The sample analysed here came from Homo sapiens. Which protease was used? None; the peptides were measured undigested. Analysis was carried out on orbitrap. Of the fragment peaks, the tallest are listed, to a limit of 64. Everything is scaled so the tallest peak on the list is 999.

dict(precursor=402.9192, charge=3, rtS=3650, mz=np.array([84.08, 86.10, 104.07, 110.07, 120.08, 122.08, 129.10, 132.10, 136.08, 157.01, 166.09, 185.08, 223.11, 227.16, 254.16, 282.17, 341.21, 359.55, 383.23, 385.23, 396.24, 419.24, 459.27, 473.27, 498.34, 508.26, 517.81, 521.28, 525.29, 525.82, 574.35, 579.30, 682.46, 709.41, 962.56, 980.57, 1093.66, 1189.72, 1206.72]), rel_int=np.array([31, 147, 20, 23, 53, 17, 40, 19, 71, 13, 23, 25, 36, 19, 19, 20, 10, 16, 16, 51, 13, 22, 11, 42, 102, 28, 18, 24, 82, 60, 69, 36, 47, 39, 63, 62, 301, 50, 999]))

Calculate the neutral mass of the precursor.
1205.736 Da, obtained as 3 × (m/z − 1.00728).

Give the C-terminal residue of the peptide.
L/I = leucine or isoleucine.

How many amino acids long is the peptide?
10 amino acid residues.

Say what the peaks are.
86.10,Imm-L/I
498.34,y4
525.29,b4
962.56,b8
525.82,y9++
682.46,y6
473.27,b8-NH3++
709.41,b6
579.30,b5-NH3
508.26,b4-NH3
254.16,b2
132.10,y1

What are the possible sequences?
RPRDALPRLL (firm)

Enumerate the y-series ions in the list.
y1, y4, y6 and y9.

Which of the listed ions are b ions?
b2, b4, b6 and b8.